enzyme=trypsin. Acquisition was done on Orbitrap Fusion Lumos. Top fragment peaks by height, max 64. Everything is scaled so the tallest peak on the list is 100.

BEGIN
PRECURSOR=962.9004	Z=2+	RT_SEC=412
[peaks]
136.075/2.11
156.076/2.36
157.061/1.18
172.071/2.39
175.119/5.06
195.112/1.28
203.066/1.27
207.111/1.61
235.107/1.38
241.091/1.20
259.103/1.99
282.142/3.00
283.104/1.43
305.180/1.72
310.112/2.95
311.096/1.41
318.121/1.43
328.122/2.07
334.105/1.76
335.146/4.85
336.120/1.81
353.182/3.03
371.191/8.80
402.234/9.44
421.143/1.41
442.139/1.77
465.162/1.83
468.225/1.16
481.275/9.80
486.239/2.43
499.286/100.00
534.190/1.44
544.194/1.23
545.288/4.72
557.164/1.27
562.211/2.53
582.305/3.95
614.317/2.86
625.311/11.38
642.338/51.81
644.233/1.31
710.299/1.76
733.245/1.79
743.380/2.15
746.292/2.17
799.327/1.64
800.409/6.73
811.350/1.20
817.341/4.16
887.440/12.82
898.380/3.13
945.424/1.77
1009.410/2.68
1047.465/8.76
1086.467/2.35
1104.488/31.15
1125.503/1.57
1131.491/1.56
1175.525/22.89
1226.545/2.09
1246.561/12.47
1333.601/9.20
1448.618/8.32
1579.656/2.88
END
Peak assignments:
mz,ion
175.119,y1
335.146,y2
545.288,y4
642.338,y5
743.380,y6
800.409,y7
887.440,y8
1047.465,y9
1104.488,y10
1175.525,y11
1246.561,y12
1333.601,y13
1448.618,y14
1579.656,y15
172.071,b2
259.103,b3
318.121,y2-NH3
625.311,y5-NH3
1086.467,y10-H2O
241.091,b3-H2O
328.122,b4-H2O
733.245,b8-NH3
195.112,internal PP
203.066,internal DS
334.105,internal SMD
353.182,internal GTPP
468.225,internal PPIC[+57.0215]
Candidate: GNSSMDSAAGC[+57.0215]SGTPPIC[+57.0215]R
Certainty: secure, 99%
Not ruled out: none
Theoretical neutral mass: 1923.7873 Da
Intensity explained: 53%
Bond coverage: 16 of 18
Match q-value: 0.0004
Observed mass: 1923.786 Da